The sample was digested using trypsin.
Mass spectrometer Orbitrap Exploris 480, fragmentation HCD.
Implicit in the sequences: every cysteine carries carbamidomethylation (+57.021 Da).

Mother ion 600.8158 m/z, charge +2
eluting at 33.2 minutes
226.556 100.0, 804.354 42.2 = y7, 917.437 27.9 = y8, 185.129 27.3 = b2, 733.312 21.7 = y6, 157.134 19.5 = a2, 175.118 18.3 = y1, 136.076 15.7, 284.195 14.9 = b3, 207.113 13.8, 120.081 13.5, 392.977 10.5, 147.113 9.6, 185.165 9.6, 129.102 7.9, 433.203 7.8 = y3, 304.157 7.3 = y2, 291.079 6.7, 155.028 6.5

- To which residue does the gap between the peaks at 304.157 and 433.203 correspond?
  The residue mass of glutamate (E) is 129.043, which matches the gap of 129.046.

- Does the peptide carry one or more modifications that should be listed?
  No modification to report.

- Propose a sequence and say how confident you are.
  ALVIANADEER
P(correct): 0.99

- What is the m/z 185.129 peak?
  m/z 185.129 = b2; the first 2 residues (AL), charge 1+.

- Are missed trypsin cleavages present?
  None were missed.

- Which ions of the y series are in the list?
  y1, y2, y3, y6, y7 and y8.

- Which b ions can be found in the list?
  b2 and b3.